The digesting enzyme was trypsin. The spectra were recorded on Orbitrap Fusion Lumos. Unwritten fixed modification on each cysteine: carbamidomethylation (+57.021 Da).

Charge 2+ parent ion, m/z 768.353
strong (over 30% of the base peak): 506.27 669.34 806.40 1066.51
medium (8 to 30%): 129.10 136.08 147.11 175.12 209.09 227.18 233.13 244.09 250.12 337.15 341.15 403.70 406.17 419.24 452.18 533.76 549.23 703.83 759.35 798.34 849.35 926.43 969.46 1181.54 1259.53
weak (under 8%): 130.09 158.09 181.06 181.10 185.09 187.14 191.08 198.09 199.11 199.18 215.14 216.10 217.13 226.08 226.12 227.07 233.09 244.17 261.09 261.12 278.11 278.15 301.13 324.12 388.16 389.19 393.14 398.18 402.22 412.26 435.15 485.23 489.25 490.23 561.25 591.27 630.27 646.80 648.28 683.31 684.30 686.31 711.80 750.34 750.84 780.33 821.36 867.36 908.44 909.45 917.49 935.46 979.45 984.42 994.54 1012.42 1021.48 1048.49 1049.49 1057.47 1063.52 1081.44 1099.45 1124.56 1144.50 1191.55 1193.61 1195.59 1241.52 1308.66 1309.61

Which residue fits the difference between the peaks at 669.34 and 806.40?
A residue mass of 137.06, that of histidine (H), matches the observed gap of 137.06.

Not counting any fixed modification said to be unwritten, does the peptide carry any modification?
No modification to report.

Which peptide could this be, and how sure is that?
EPQDPYHYSPFR (0.99)

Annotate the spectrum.
* 136.08 = imm(Y)
* 158.09 = y(1)-NH3
* 175.12 = y(1)
* 185.09 = internal-SP
* 199.11 = a(2)
* 209.09 = b(2)-H2O
* 216.10 = internal-QD-CO
* 226.12 = internal-PQ
* 233.13 = internal-PY-CO
* 244.09 = internal-QD
* 261.12 = internal-PY
* 301.13 = internal-YH
* 337.15 = b(3)-H2O
* 341.15 = internal-PQD
* 388.16 = internal-HYS
* 398.18 = internal-PYH
* 402.22 = y(3)-NH3
* 403.70 = y(6) 2+
* 419.24 = y(3)
* 452.18 = b(4)-H2O
* 485.23 = y(7) 2+
* 489.25 = y(4)-NH3
* 506.27 = y(4)
* 533.76 = y(8) 2+
* 549.23 = b(5)-H2O
* 561.25 = internal-PYHY
* 591.27 = y(9) 2+
* 646.80 = y(10)-NH3 2+
* 648.28 = internal-PYHYS
* 669.34 = y(5)
* 703.83 = y(11) 2+
* 759.35 = parent-H2O 2+
* 806.40 = y(6)
* 849.35 = b(7)-H2O
* 867.36 = b(7)
* 969.46 = y(7)
* 1012.42 = b(8)-H2O
* 1049.49 = y(8)-NH3
* 1066.51 = y(8)
* 1099.45 = b(9)-H2O
* 1181.54 = y(9)
* 1309.61 = y(10)

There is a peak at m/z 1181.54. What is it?
The peak at m/z 1181.54 comes from y(9), that is, the last 9 residues (DPYHYSPFR), charge 1+.

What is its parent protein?
Clusterin (CLU, A0A6J2DAG9), residues 198 to 209.

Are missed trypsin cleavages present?
No.

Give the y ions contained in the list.
y1, y3, y4, y5, y6, y7, y8, y9, y10 and y11.